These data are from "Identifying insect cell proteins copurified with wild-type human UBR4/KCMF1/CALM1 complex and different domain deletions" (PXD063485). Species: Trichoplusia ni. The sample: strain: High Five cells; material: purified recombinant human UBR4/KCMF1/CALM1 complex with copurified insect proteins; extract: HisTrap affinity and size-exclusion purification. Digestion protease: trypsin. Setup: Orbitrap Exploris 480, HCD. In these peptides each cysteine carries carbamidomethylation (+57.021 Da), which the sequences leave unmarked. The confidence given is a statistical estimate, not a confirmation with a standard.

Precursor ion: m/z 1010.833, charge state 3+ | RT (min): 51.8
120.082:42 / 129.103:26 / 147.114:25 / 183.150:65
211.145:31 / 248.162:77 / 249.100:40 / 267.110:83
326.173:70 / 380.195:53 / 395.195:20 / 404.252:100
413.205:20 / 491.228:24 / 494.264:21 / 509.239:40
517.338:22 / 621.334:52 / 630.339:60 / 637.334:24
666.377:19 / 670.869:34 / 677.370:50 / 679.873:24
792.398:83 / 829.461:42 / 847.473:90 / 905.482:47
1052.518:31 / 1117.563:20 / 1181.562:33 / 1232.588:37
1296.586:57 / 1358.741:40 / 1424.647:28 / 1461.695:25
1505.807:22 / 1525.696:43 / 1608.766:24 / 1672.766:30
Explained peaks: 120.082: immonium F; 129.103: y(1)-H2O; 147.114: y(1); 183.150: int PI-CO; 211.145: int PI; 248.162: y(2); 249.100: b(2)-H2O; 267.110: b(2); 326.173: int PID; 380.195: b(3); 404.252: y(4); 413.205: int PIDS; 491.228: b(4)-H2O; 509.239: b(4); 517.338: y(5); 621.334: b(11)-H2O(2+); 630.339: b(11)(2+); 637.334: b(5); 670.869: b(12)-H2O(2+); 677.370: y(6); 679.873: b(12)(2+); 792.398: y(7); 829.461: b(7)-H2O; 847.473: b(7); 905.482: y(8); 1052.518: y(9); 1117.563: y(10)-CH4SO; 1181.562: y(10); 1232.588: y(11)-CH4SO; 1296.586: y(11); 1358.741: b(12); 1424.647: y(12); 1461.695: y(13)-CH4SO; 1505.807: b(13); 1525.696: y(13); 1608.766: y(14)-CH4SO; 1672.766: y(14)
Matches:
#1 EHLEKPIPIDSVFTQDEM(ox)IDCIGVTK 0.99
Mods: oxidation on M18
Formula: C132H212N32O45S2
Intensity explained: 96%
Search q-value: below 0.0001
From protein: 60S ribosomal protein L3 (LOC113506956, A0A7E5WYP5)
Species: Trichoplusia ni
Measured neutral mass: 3029.477 Da
Order taken from the database: E1-H2, P6-I7, P8-S11, G23-V24